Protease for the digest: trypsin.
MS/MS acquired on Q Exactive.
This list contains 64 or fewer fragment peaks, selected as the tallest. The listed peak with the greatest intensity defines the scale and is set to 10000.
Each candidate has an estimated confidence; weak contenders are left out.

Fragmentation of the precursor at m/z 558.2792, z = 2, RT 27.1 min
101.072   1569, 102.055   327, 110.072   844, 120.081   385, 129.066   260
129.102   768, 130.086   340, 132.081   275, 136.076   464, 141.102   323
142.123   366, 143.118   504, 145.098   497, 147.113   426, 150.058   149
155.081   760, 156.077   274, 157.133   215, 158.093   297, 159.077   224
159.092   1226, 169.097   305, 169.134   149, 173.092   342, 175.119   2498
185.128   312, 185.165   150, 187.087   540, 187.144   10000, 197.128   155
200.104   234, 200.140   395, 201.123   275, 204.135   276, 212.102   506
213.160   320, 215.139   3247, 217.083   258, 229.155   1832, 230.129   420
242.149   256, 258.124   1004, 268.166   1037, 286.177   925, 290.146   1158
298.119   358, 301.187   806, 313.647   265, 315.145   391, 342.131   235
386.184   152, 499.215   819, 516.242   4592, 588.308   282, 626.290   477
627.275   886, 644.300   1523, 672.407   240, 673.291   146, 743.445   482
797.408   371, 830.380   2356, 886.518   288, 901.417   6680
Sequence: TIAWQPEDR
Confidence: confident, 99%
Formula: C49H74N14O16; Explained intensity: 73%; Bond coverage: 6 of 8; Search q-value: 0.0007; Precursor neutral mass: 1114.544 Da
Fragment ions:
101.072   1569 "Imm-Q", 102.055   327 "Imm-E", 110.072   844 "unassigned", 120.081   385 "unassigned", 129.066   260 "unassigned"
129.102   768 "unassigned", 130.086   340 "unassigned", 132.081   275 "unassigned", 136.076   464 "unassigned", 141.102   323 "unassigned"
142.123   366 "unassigned", 143.118   504 "unassigned", 145.098   497 "unassigned", 147.113   426 "unassigned", 150.058   149 "unassigned"
155.081   760 "unassigned", 156.077   274 "unassigned", 157.133   215 "int IA-CO", 158.093   297 "y1-NH3", 159.077   224 "unassigned"
159.092   1226 "Imm-W", 169.097   305 "unassigned", 169.134   149 "unassigned", 173.092   342 "unassigned", 175.119   2498 "y1"
185.128   312 "int IA", 185.165   150 "unassigned", 187.087   540 "unassigned", 187.144   10000 "a2", 197.128   155 "b2-H2O"
200.104   234 "unassigned", 200.140   395 "unassigned", 201.123   275 "unassigned", 204.135   276 "unassigned", 212.102   506 "unassigned"
213.160   320 "unassigned", 215.139   3247 "b2", 217.083   258 "unassigned", 229.155   1832 "unassigned", 230.129   420 "int AW-CO"
242.149   256 "unassigned", 258.124   1004 "int AW", 268.166   1037 "b3-H2O", 286.177   925 "b3", 290.146   1158 "y2"
298.119   358 "unassigned", 301.187   806 "unassigned", 313.647   265 "y5-H2O 2+", 315.145   391 "int WQ", 342.131   235 "int PED"
386.184   152 "int AWQ", 499.215   819 "y4-NH3", 516.242   4592 "y4", 588.308   282 "unassigned", 626.290   477 "y5-H2O"
627.275   886 "y5-NH3", 644.300   1523 "y5", 672.407   240 "unassigned", 673.291   146 "unassigned", 743.445   482 "unassigned"
797.408   371 "unassigned", 830.380   2356 "y6", 886.518   288 "unassigned", 901.417   6680 "y7"